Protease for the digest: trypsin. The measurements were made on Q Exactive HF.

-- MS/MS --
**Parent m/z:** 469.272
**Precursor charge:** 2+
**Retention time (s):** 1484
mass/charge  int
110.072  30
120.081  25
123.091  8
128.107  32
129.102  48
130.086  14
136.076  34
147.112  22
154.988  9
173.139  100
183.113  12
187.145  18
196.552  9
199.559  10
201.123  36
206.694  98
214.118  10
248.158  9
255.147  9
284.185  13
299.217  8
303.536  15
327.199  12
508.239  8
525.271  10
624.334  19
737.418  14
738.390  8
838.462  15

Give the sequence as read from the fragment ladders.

The 2+ precursor at m/z 469.272 corresponds to a neutral mass of 936.529 Da.

From a start of water plus a proton (19.018), the y ions read from the C-terminal end:
y1 147.112: +128.094 = K
y2 248.158: +101.046 = T
y4 525.271: +277.113 = a gap that may be N + Y (this step gives no order)
y5 624.334: +99.063 = V
y6 737.418: +113.084 = L/I
y7 838.462: +101.044 = T
Step from the final y ion to the whole peptide (MH+): 99.07 = V

So far the sequence reads VTLV[277.113 Da]TK, with masses in place of the unread parts. L stands for leucine or isoleucine, which have the same mass.

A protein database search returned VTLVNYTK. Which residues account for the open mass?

277.113 = NY (calculated 277.106)
Calculated mass 936.528 Da; observed 936.529 Da.

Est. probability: 99%
Ions assigned: 147.112 (y1), 248.158 (y2), 525.271 (y4), 624.334 (y5), 737.418 (y6), 838.462 (y7), 201.123 (b2), 129.102 (y1-H2O), 130.086 (y1-NH3), 508.239 (y4-NH3), 183.113 (b2-H2O), 327.199 (internal-LVN), 136.076 (imm. Y)